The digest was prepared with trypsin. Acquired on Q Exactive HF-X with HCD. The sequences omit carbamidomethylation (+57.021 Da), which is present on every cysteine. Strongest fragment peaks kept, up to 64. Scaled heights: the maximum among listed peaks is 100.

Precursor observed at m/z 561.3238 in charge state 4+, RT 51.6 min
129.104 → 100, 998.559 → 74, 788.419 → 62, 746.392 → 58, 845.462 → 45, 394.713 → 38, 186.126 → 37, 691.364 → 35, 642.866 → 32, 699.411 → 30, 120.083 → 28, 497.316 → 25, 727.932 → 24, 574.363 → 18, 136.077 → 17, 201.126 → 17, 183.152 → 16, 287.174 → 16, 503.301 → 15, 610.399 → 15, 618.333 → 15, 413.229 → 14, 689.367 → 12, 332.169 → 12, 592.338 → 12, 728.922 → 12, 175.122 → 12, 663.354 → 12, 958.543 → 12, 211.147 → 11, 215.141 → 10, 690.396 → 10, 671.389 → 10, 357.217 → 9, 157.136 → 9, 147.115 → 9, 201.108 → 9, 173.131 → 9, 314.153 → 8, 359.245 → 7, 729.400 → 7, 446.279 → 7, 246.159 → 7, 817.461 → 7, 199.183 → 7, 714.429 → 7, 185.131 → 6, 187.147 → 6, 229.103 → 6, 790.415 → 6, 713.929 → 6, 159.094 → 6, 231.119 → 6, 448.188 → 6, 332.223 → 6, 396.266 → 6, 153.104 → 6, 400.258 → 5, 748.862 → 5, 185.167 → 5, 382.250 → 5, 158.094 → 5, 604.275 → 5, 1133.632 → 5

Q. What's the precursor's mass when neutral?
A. The calculation (m/z − 1.00728) × 4 returns 2241.266 Da.

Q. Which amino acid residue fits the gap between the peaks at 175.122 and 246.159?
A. The match is alanine (A): gap 71.037, residue mass 71.037.

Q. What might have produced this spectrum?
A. KLN(+0.98)GFGAGVLTGKPIPMGGSLAR
Confidence: 0.95
Alternatives: none found

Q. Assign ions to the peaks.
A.
- y1+, 175.122
- y2+, 246.159
- y3+, 359.245
- y4+, 446.279
- y5+, 503.301
- y7+, 691.364
- y8+, 788.419
- y8++, 394.713
- y10+, 998.559
- y12++, 592.338
- y13++, 642.866
- y14++, 699.411
- b3+, 357.217
- b6+, 618.333
- b7+, 689.367
- b8+, 746.392
- b9+, 845.462
- b10+, 958.543
- b14++, 671.389
- b15++, 727.932
- y1-NH3+, 158.094
- internal LA-CO, 157.136
- internal SL-CO, 173.131
- internal PI-CO, 183.152
- internal LA, 185.131
- internal GK, 186.126
- internal LT-CO, 187.147
- internal PM-CO, 201.108
- internal SL, 201.126
- internal PI, 211.147
- internal LT, 215.141
- internal PM, 229.103
- internal TGK, 287.174
- internal GKPI, 396.266
- internal LTGK, 400.258
- imm(F), 120.083

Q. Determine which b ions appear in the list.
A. b3, b6, b7, b8, b9, b10, b14 and b15.

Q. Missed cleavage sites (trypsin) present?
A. Number missed: 1, directly after K1.

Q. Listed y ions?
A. y1, y2, y3, y4, y5, y7, y8, y10, y12, y13 and y14.